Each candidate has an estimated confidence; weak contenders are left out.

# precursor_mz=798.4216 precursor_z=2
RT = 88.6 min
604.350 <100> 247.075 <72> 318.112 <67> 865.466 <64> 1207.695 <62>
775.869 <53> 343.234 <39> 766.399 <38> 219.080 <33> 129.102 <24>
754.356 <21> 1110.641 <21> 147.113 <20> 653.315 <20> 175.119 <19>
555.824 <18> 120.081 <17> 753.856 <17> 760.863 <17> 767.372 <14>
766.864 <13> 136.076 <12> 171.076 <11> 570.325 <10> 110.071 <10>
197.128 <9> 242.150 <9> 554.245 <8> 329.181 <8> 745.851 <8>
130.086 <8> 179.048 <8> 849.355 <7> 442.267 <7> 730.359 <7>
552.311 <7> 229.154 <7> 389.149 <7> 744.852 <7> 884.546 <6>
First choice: DMAAPPETEVIVPVK
Confidence in the match: near certain, 99%
Other possibilities: none found
Mass error: +0.6 ppm
Matched intensity: 58%
Bonds covered: 7 of 14
Residues whose order the peaks leave open: D1-M2, P6-E7, T8-V12, P13-V14
Peak labels: y1-H2O+ (129.102), y1-NH3+ (130.086), y1+ (147.113), int. VP (197.128), a2+ (219.080), y2-NH3+ (229.154), b2+ (247.075), b3+ (318.112), y3+ (343.234), b4+ (389.149), int. PPETE (554.245), y10++ (555.824), y11++ (604.350), int. PPETEV (653.315), y8+ (884.546), y10+ (1110.641), y11+ (1207.695)

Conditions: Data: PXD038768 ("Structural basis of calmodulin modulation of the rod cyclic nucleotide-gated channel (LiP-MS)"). The sample derives from Bos taurus. Limited proteolysis coupled to mass spectrometry (LiP-MS) was used to map structural changes in the rod cyclic nucleotide-gated channel when it binds calmodulin, directly in native bovine rod outer segment membranes. Membrane suspensions were incubated with increasing amounts of calmodulin (0-3 ug) and briefly digested with proteinase K (LiP), or mock-treated with water as trypsin-only controls, in quadruplicates. Experimental condition: material: rod outer segment membranes. Protease used: trypsin. Fragment spectra were generated by HCD and measured on Orbitrap Exploris 480.